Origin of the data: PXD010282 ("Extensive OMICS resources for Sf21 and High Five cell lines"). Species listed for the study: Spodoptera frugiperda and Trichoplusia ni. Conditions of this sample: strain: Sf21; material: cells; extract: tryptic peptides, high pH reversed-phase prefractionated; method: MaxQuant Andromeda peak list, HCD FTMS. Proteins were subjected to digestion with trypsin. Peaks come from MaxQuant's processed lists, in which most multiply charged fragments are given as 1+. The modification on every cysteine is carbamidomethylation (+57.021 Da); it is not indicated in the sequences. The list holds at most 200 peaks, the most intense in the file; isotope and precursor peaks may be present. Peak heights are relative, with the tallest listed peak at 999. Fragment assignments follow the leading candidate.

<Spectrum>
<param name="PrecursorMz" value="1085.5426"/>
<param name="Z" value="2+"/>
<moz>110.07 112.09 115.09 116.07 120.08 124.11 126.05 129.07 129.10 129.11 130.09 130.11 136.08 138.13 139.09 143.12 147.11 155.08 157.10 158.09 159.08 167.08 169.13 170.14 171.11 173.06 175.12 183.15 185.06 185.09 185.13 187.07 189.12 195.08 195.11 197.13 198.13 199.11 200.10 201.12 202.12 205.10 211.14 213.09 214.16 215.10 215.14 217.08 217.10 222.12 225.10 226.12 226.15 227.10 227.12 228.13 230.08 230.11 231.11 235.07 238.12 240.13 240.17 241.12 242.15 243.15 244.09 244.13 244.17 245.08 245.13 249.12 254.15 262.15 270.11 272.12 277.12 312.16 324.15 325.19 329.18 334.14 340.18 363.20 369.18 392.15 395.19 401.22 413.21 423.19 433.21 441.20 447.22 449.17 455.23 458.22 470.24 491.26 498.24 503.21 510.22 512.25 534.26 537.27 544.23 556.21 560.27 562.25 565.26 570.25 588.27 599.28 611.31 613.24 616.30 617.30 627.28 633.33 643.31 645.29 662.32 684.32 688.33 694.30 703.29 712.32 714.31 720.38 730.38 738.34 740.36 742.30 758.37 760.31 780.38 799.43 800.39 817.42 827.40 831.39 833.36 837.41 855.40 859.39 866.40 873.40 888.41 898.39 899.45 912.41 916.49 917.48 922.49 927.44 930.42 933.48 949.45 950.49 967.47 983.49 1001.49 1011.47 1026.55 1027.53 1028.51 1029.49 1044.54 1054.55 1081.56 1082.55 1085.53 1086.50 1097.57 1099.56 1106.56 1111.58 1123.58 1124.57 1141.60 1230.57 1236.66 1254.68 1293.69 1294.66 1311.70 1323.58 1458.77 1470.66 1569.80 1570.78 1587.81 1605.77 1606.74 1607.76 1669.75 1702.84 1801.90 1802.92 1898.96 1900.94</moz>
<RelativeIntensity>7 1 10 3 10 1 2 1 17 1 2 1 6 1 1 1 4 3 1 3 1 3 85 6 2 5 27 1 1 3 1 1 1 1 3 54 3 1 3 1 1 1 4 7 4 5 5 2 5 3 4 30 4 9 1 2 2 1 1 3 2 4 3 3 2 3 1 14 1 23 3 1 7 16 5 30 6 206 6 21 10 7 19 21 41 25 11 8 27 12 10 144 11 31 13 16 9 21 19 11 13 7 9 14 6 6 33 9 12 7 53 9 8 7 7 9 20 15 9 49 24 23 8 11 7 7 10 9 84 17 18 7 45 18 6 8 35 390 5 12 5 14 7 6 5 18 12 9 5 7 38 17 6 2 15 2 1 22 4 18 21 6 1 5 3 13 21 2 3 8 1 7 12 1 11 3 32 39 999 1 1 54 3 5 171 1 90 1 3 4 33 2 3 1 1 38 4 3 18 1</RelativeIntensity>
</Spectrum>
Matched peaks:
- 112.09: imm R-NH3
- 120.08: imm F
- 129.10: GV-CO internal
- 129.11: imm R
- 130.11: GV-CO internal isotope
- 143.12: GL-CO internal
- 157.10: GV internal
- 158.09: y1-NH3
- 159.08: SA internal
- 167.08: PS-H2O internal
- 169.13: VP-CO internal
- 170.14: VP-CO internal isotope
- 171.11: GL internal
- 173.06: b2
- 175.12: y1
- 183.15: LP-CO internal
- 185.09: PS internal
- 197.13: VP internal
- 198.13: VP internal isotope
- 200.10: AQ internal
- 202.12: QT-CO internal
- 205.10: FG internal
- 211.14: LP internal
- 215.10: VD internal
- 217.08: DE-CO internal
- 226.12: PQ internal
- 227.12: PQ internal isotope
- 228.13: QV internal
- 230.11: QT internal
- 244.13: a3
- 245.08: DE internal
- 249.12: EF-CO internal
- 254.15: GVP internal
- 262.15: y2
- 272.12: b3
- 277.12: EF internal
- 312.16: PVD internal
- 325.19: PQV internal
- 334.14: EFG internal
- 363.20: y3
- 369.18: b4
- 392.15: DEF internal
- 441.20: PVDE internal
- 447.22: EFGL internal
- 449.17: DEFG internal
- 455.23: PSAAQ internal
- 491.26: y4
- 565.26: b6-H2O
- 588.27: PVDEF internal
- 616.30: y6-NH3
- 633.33: y6
- 645.29: PVDEFG internal
- 684.32: a7
- 694.30: b7-H2O
- 712.32: b7
- 800.39: y8-NH3
- 817.42: y8
- 831.39: a8
- 859.39: b8
- 916.49: y9
- 1001.49: a10
- 1029.49: b10
- 1044.54: y10
- 1123.58: y11-H2O
- 1124.57: y11-NH3
- 1141.60: y11
- 1236.66: y12-H2O
- 1254.68: y12
- 1293.69: y13-H2O
- 1311.70: y13
- 1458.77: y14
- 1569.80: y15-H2O
- 1570.78: y15-NH3
- 1587.81: y15
- 1702.84: y16
- 1801.90: y17
- 1802.92: y17 isotope
- 1898.96: y18
Candidate: DGVPVDEFGLPQVPSAAQTSR - very high, 99%
Modified residues: none
Calculated mass: 2169.0702 Da
Bonds covered: 17 of 20
Neutral mass: 2169.071 Da
Order not shown by the fragments: D1-G2, P14-S15